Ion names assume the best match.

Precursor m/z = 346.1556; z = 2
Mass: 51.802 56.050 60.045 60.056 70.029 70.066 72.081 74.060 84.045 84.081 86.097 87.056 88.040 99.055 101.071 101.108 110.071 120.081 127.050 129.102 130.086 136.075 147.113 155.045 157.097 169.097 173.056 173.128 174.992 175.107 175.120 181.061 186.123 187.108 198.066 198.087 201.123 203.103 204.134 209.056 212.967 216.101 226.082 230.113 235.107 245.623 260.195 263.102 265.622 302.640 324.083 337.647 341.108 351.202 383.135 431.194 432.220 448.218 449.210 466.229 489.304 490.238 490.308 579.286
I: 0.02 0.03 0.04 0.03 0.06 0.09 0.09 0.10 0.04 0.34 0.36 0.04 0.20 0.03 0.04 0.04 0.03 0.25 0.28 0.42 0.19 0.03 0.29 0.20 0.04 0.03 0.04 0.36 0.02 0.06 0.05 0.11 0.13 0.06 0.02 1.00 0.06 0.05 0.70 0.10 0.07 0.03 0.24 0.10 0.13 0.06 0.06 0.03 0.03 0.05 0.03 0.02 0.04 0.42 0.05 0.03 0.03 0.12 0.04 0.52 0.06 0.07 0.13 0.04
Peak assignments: 147.113: y1, 204.134: y2, 351.202: y3, 466.229: y4, 155.045: b2, 226.082: b3, 341.108: b4, 129.102: y1-18, 130.086: y1-17, 186.123: y2-18, 187.108: y2-17, 448.218: y4-18, 70.029: a1, 127.050: a2, 198.087: a3, 235.107: internal-DF-28, 263.102: internal-DF, 84.081: imm K-17, 88.040: imm D, 101.108: imm K, 120.081: imm F
Best hit: D[Dehydrated]GADFGK (medium, 75%) or DGAD[Dehydrated]FGK (very low, 10%) or anything else (very low, 15%)
Same sequence; the site is what is uncertain.
Protein: Fructose-bisphosphate aldolase B (ALDOB, Q3T0S5)
Position in protein: 141-147
Protein's organism: Bos taurus

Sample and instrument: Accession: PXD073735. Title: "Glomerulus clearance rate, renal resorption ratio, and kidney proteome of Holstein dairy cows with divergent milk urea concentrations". The origin of the sample is Bos taurus. Sample conditions: strain: German Holstein; material: kidney cortex and medulla; medium: total mixed ration, 15% crude protein. The proteins had been digested by trypsin. Acquired on Q Exactive HF.